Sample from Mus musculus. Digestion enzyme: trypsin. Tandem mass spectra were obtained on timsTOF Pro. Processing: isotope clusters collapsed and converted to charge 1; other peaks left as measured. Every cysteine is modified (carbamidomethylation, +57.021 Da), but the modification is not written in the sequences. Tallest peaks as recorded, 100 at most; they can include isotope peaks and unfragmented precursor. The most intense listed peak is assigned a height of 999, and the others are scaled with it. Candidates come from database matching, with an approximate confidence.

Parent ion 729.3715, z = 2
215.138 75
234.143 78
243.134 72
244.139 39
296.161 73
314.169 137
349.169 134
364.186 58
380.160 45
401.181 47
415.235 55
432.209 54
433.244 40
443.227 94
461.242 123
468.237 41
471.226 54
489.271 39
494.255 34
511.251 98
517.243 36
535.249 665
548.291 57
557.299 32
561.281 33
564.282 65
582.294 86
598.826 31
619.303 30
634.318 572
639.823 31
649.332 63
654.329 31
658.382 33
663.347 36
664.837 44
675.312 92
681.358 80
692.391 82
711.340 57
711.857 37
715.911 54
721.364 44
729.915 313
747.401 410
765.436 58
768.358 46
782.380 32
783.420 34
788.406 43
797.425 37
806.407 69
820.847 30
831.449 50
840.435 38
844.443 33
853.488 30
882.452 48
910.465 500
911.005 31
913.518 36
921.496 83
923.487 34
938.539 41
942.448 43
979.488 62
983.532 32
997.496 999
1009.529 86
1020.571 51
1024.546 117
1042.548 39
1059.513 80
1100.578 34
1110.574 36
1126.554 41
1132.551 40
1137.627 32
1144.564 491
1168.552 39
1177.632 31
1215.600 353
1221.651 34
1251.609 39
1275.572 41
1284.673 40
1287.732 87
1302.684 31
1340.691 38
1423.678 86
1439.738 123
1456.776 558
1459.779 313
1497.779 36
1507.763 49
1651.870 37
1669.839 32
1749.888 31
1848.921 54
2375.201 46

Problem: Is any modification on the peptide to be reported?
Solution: None to report.

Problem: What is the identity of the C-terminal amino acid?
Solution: The residue is lysine (K).

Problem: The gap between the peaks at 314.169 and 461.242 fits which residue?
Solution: The distance between the peaks is 147.073, which fits the residue mass of phenylalanine (F), 147.068.

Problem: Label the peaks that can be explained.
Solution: 234.143 (y2 +SK), 349.169 (y3 +D), 535.249 (y4 +W), 634.318 (y5 +V), 747.401 (y6 +L), 910.465 (y7 +Y), 997.496 (y8 +S), 1144.564 (y9 +F), 1215.600 (y10 +A), 664.837 (y11^2 +L), 243.134 (b2 +EL), 314.169 (b3 +A), 461.242 (b4 +F), 711.340 (b6 +SY), 923.487 (b8 +LV), 517.243 (y4-18), 979.488 (y8-18), 1126.554 (y9-18), 564.282 (y9-17^2), 296.161 (b3-18), 443.227 (b4-18), 806.407 (b7-18), 215.138 (a2), 433.244 (a4), 364.186 (SYL internal), 401.181 (VWD internal), 511.251 (FSYL internal)

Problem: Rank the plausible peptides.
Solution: ELAFSYLVWDSK
Reliability: 99%
Runners-up: none

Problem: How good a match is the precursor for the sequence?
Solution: That is an error of +3.2 ppm, since the calculated m/z is 729.3692.